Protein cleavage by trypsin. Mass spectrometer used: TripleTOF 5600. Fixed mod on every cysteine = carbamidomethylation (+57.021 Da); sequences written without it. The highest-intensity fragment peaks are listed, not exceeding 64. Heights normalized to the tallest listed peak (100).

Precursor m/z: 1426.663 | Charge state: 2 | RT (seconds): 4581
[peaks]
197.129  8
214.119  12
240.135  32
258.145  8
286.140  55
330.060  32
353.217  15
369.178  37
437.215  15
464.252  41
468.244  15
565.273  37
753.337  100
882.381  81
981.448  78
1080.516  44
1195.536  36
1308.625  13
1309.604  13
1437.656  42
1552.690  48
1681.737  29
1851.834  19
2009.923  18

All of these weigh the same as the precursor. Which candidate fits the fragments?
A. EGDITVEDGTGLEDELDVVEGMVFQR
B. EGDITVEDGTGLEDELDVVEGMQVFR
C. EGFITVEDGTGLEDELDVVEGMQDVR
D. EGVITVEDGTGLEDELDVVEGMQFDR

Best fit: D
The number of matched b and y ions is 0 for A, 0 for B, 1 for C and 14 for D.

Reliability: 0.99
Peak labels:
y3	437.215
y4	565.273
y6	753.337
y7	882.381
y8	981.448
y9	1080.516
y10	1195.536
y11	1308.625
y12	1437.656
y13	1552.690
y14	1681.737
y16	1851.834
y18	2009.923
b3	286.140
a3	258.145